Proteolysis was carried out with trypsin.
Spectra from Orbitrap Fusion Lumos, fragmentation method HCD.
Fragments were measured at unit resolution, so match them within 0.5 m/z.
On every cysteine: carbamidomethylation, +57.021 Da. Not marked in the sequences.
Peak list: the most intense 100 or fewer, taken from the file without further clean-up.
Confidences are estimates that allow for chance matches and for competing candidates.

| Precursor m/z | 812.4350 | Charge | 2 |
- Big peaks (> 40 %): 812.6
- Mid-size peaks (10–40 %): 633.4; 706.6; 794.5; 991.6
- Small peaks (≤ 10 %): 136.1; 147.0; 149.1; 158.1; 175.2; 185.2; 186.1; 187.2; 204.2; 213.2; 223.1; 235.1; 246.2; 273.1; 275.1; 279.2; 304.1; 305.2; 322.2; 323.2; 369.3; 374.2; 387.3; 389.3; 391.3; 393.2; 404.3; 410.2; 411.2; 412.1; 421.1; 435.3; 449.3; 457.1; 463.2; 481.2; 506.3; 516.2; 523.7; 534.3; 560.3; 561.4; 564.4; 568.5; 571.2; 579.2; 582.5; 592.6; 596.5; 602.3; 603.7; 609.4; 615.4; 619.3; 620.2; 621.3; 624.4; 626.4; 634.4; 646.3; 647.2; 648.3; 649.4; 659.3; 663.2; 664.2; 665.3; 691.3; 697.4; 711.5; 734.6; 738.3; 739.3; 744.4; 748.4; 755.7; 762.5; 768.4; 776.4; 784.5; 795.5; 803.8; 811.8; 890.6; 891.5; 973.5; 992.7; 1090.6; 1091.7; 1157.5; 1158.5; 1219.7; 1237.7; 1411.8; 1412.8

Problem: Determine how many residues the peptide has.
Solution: Residue count: 16.

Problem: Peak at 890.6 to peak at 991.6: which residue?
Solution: Difference 101.0, in line with threonine (T) (residue mass 101.0).

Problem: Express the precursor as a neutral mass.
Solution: 1622.855 Da; that is (m/z − 1.00728) times 2.

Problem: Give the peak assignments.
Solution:
y(5)+: 449.3
y(8)+: 762.5
y(9)+: 890.6
y(10)+: 991.6
y(11)+: 1090.6
y(12)+: 1237.7
y(14)+: 1411.8
y(14)++: 706.6
b(2)+: 213.2
b(4)+: 387.3
b(5)+: 534.3
b(7)+: 734.6
y(8)-H2O+: 744.4
y(12)-H2O+: 1219.7
b(4)-H2O+: 369.3
b(5)-H2O+: 516.2
a(2)+: 185.2
a(5)+: 506.3
y(7)+ or b(6)+: 633.4
precursor-H2O++: 803.8
y(9)+ 13C: 891.5
y(10)+ 13C: 992.7
y(11)+ 13C: 1091.7
y(14)+ 13C: 1412.8

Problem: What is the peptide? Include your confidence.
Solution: {"LVSSFVTKEPSGTGSK": "98%"}

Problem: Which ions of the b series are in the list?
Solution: b2, b4, b5 and b7.

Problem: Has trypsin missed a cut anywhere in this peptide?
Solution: Missed after K8; count 1.

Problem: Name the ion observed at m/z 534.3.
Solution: m/z 534.3, ion b(5)+, the first 5 residues (LVSSF), charge 1+.

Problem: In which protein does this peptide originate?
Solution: Paraflagellar rod component (Tb10.26.0680, Q389K9), residues 93 to 108.